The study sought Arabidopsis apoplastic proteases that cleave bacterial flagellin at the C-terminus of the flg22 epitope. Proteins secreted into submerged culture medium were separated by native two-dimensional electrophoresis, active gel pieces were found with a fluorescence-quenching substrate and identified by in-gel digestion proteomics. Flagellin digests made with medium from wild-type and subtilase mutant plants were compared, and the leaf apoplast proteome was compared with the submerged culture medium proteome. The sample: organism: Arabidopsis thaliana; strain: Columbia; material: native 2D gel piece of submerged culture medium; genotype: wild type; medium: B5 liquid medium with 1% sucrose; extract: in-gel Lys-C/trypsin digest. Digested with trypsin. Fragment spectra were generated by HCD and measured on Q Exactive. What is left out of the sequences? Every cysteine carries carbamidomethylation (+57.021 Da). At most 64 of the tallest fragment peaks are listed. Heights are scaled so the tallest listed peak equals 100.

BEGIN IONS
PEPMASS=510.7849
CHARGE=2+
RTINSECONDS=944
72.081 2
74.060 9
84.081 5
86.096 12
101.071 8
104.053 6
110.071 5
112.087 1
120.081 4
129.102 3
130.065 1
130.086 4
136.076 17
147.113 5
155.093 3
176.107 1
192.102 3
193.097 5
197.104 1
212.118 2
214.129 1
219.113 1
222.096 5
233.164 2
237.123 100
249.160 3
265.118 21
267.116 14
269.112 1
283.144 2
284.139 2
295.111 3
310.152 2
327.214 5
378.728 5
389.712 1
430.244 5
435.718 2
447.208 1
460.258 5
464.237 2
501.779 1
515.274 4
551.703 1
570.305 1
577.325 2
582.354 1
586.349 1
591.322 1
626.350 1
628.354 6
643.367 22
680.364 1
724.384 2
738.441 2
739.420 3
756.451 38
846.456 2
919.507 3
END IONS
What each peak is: 147.113: y1 +K, 430.244: y3 +PW, 586.349: y4 +R, 643.367: y5 +G, 756.451: y6 +L, 378.728: y6^2, 919.507: y7 +Y, 460.258: y7^2, 265.118: b2 +TY, 591.322: b5 +LGR, 129.102: y1-H2O, 130.086: y1-NH3, 739.420: y6-NH3, 74.060: a1, 237.123: a2, 501.779: precursor-H2O^2, 214.129: int(GR), 284.139: int(PW), 327.214: int(LGR), 84.081: imm(K-NH3), 86.096: imm(L/I), 112.087: imm(R-NH3), 136.076: imm(Y)
Ranking:
#1 TYLGRPWK (confidence 0.99)
PTMs: none | Precursor error: -0.0 ppm | Matched intensity: 73% | Backbone bonds with an ion: 6 of 7 | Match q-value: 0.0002 | Stretches of unproven order: P6-W7